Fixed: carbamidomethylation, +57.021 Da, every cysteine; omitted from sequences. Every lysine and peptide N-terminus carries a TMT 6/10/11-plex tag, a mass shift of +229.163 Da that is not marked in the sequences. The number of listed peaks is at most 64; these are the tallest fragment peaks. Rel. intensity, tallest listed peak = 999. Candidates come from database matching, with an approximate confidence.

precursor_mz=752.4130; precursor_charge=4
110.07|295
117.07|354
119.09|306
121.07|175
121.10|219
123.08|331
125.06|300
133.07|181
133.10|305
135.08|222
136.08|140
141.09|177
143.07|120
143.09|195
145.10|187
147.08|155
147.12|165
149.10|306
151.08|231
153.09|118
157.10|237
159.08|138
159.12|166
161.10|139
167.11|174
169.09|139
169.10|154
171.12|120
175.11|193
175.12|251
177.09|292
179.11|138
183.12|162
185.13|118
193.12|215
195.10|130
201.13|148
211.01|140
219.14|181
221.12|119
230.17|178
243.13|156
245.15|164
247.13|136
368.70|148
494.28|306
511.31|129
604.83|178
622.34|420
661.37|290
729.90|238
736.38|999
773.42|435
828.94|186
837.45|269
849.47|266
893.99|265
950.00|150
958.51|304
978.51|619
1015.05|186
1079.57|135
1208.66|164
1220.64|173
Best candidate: TYQNLEIELQSHLSMKESLER, probability 0.99
Modifications: only the fixed ones
Formula: C125[13C]8H218N32[15N]2O42S
Precursor mass error: +11.0 ppm
Intensity explained: 46%
Cleavages seen: 13 of 20
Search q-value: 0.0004
Organism: Mus musculus
Measured neutral mass: 3005.623 Da
Residues the ladder does not order: T1-Y2, S14-E20
Annotated peaks: [(110.07, "H immonium"), (136.08, "Y immonium"), (175.12, "y(1)"), (230.17, "cleaved tag"), (243.13, "int. LE"), (494.28, "b(2)"), (604.83, "y(8) 2+"), (622.34, "b(3)"), (661.37, "y(9) 2+"), (729.90, "y(10) 2+"), (736.38, "b(4)"), (773.42, "y(11) 2+"), (828.94, "y(12)-NH3 2+"), (837.45, "y(12) 2+"), (849.47, "b(5)"), (893.99, "y(13) 2+"), (950.00, "y(14)-NH3 2+"), (958.51, "y(14) 2+"), (978.51, "b(6)"), (1015.05, "y(15) 2+"), (1079.57, "y(16) 2+"), (1208.66, "y(8)"), (1220.64, "b(8)")]

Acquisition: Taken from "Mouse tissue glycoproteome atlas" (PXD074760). Sample origin: Mus musculus. Digest: trypsin. Precursors were fragmented using HCD; instrument: Orbitrap Exploris 240.